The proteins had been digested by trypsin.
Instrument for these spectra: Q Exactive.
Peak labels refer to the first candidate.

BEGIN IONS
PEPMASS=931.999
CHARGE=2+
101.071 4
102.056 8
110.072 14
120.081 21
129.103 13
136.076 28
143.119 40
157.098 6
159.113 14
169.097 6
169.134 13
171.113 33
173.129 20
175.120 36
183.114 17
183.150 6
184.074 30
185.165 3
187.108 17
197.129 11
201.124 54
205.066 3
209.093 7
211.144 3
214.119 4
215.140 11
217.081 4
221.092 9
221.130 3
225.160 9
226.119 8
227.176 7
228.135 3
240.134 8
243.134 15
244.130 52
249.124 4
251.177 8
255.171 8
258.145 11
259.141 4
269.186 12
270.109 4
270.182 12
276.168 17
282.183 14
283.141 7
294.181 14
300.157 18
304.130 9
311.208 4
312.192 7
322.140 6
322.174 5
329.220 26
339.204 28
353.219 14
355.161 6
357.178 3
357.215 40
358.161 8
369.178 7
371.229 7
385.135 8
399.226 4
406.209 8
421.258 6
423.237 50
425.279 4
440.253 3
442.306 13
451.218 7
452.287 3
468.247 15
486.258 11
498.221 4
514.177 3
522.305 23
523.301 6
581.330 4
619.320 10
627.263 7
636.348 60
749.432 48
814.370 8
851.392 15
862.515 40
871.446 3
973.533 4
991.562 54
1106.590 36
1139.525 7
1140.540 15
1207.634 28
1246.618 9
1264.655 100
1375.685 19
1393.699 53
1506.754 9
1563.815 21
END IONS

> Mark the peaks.
102.056 imm. E, 120.081 imm. F, 129.103 internal VG-CO, 143.119 internal GL-CO, 157.098 internal VG, 159.113 internal SV-CO, 169.097 internal SV-H2O, 171.113 internal GL, 173.129 a(2), 175.120 y(1), 183.114 b(2)-H2O, 187.108 internal SV, 201.124 b(2), 214.119 internal NV, 215.140 internal LE-CO, 217.081 internal TD, 221.130 internal FT-CO, 226.119 internal SVG-H2O, 227.176 internal LI, 228.135 internal IN, 243.134 internal LE, 244.130 internal SVG, 249.124 internal FT, 259.141 y(2)-NH3, 270.182 internal VGL, 276.168 y(2), 282.183 b(3)-H2O, 300.157 internal GLE, 329.220 a(4), 339.204 b(4)-H2O, 357.178 internal GLEG, 357.215 b(4), 358.161 internal DEL, 399.226 internal VGLE, 406.209 y(3)-NH3, 423.237 y(3), 452.287 b(5)-H2O, 522.305 y(4), 581.330 b(6)-H2O, 619.320 y(5)-NH3, 636.348 y(5), 749.432 y(6), 862.515 y(7), 991.562 y(8), 1106.590 y(9), 1207.634 y(10), 1264.655 y(11), 1375.685 y(12)-H2O, 1393.699 y(12), 1563.815 y(14)

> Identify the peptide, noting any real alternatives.
ISVGLEGTDELINVFTR
Confidence: 0.99

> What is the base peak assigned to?
The peak at m/z 1264.655 is the ion y(11), which here means the last 11 residues (GTDELINVFTR), charge 1+.

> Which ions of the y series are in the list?
y1, y2, y3, y4, y5, y6, y7, y8, y9, y10, y11, y12 and y14.

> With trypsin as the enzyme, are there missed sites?
No, none.